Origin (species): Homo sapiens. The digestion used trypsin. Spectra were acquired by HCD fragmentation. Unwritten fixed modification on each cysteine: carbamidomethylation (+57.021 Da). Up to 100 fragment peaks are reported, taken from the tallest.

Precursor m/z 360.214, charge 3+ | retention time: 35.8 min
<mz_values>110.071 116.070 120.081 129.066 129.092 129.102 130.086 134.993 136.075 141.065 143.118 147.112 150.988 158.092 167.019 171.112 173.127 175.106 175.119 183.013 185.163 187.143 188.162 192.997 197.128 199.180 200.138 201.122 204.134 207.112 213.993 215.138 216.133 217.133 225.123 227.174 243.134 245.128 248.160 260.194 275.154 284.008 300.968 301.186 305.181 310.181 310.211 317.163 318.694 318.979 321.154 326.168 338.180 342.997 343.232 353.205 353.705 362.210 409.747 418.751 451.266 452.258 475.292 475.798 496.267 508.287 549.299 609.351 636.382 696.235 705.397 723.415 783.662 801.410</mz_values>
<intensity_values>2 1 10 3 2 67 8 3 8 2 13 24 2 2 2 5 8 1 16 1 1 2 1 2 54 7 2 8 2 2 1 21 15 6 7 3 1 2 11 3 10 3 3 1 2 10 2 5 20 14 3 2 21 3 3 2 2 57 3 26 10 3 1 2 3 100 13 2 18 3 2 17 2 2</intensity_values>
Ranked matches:
  ELLSKGLYR	very high, 99%
Elemental formula: C49H83N13O14
Theoretical neutral mass: 1077.6182 Da
Protein: Ubiquitin carboxyl-terminal hydrolase 25 (USP25, Q9UHP3)
Protein positions: 909-917
Order not shown by the fragments: none
Identified fragments: immonium Y 136.075, internal-GL-CO 143.118, y1-NH3 158.092, internal-GL 171.112, internal-LS-CO 173.127, y1 175.119, internal-LL-CO 199.180, internal-LS 201.122, a2 215.138, internal-SK 216.133, b2-H2O 225.123, internal-LL 227.174, b2 243.134, y5-NH3^2 310.181, y5^2 318.694, y2-NH3 321.154, y2 338.180, y6-H2O^2 353.205, y6^2 362.210, y7-H2O^2 409.747, y7^2 418.751, y3 451.266, y8^2 475.292, y4 508.287, y5 636.382, y6-H2O 705.397, y6 723.415